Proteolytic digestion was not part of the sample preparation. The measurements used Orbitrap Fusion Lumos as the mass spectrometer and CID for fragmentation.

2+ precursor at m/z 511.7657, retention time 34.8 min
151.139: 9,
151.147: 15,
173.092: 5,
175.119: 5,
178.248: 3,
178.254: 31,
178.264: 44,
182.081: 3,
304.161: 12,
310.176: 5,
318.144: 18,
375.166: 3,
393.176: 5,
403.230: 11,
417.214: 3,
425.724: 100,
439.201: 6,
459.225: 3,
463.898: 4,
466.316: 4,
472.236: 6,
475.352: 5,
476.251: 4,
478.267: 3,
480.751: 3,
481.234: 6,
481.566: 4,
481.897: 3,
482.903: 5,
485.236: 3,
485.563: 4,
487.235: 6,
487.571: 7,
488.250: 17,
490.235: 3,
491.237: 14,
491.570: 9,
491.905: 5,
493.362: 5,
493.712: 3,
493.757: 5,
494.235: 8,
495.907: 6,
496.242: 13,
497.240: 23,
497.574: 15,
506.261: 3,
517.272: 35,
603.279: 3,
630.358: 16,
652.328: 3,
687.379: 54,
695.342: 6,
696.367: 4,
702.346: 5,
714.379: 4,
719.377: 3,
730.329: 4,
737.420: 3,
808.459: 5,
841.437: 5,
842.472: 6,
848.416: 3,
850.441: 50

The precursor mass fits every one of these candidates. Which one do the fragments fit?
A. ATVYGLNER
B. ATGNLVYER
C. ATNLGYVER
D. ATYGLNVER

D
Ion matches (b and y): 8 for A, 8 for B, 9 for C and 14 for D.

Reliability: 99%
Matched peaks: y(1)+ +R = 175.119; y(2)+ +E = 304.161; y(3)+ +V = 403.230; y(4)+ +N = 517.272; y(5)+ +L = 630.358; y(6)+ +G = 687.379; y(7)+ +Y = 850.441; y(7)++ = 425.724; y(8)++ +T = 476.251; b(2)+ +AT = 173.092; b(4)+ +YG = 393.176; b(5)+ +L = 506.261; b(7)+ +NV = 719.377; b(8)+ +E = 848.416; y(7)-NH3++ = 417.214; b(3)-H2O+ = 318.144; b(4)-H2O+ = 375.166; b(5)-H2O+ = 488.250; b(6)-NH3+ = 603.279; b(7)-NH3+ = 702.346; a(5)+ = 478.267